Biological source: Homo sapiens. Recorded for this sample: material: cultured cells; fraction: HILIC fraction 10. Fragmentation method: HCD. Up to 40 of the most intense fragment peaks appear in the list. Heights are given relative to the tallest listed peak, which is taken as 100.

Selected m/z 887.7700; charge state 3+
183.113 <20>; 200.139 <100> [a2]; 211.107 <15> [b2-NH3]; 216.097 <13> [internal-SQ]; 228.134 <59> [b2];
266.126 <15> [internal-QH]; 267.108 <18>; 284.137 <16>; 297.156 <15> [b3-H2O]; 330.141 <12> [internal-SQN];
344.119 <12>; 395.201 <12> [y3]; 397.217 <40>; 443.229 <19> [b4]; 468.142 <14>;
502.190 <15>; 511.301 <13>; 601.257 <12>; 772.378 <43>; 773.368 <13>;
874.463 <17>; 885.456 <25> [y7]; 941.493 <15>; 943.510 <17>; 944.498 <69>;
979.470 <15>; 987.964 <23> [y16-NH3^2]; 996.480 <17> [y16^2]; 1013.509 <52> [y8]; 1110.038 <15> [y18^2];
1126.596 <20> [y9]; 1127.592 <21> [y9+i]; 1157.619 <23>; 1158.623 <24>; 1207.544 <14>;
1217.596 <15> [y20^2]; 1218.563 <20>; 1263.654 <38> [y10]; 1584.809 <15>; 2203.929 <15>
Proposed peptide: NLSQNIQEDDLQHLQLFTEYGR (90%)
PTMs: none; Precursor mass error: +1.9 ppm; Intensity explained: 51%; Bond coverage: 8 of 21; Protein: Atlastin-2 (ATL2, Q8NHH9); Protein positions: 204-225; Organism: Homo sapiens